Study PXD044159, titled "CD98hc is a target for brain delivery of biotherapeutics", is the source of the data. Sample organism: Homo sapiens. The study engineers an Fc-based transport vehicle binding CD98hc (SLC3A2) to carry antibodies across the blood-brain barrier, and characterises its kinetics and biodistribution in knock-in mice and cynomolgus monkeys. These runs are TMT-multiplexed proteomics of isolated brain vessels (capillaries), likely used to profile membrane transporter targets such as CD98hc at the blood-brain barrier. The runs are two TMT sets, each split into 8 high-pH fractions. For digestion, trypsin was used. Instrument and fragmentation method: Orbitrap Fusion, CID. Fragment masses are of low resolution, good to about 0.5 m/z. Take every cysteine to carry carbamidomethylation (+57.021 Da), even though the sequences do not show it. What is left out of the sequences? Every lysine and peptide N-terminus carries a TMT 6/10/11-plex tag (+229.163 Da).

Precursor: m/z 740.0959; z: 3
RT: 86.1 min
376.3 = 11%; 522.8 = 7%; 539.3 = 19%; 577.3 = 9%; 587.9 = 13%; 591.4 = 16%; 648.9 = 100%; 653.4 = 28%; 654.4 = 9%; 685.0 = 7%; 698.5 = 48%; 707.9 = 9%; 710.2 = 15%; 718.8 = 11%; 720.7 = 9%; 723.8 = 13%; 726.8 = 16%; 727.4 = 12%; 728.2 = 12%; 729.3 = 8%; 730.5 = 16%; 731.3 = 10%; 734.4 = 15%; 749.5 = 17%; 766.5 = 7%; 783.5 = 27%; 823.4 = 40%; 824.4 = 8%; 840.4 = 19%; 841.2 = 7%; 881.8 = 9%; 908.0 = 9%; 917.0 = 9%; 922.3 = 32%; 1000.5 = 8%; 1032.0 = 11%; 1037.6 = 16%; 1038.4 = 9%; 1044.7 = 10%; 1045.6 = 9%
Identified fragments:
m/z 376.3: y1 +K
m/z 539.3: y2 +Y
m/z 653.4: y3 +N
m/z 766.5: y4 +L
m/z 823.4: y5 +G
m/z 1037.6: y7 +DV
m/z 587.9: y8^2 +H
m/z 917.0: y14^2
m/z 1044.7: b7
m/z 522.8: b7^2
m/z 591.4: b8^2 +H
m/z 648.9: b9^2 +D
m/z 698.5: b10^2 +V
m/z 726.8: b11^2 +G
m/z 783.5: b12^2 +L
m/z 840.4: b13^2 +N
m/z 908.0: y14-18^2
m/z 922.3: b14^2 or y6
m/z 734.4: parent-18^3
m/z 654.4: y3 isotope
m/z 824.4: y5 isotope
m/z 1038.4: y7 isotope
Best hit: RPAILTYHDVGLNYK
ID confidence: 99%
Molecular formula: C97[13C]8H166N24[15N]2O26
Monoisotopic mass: 2217.2676 Da
Mass error: -0.8 ppm
Cleavages seen: 9 of 14
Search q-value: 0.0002
Protein match: Protein NDRG2 (NDRG2, Q9UN36)
Organism: Homo sapiens
Order not shown by the fragments: P2-Y7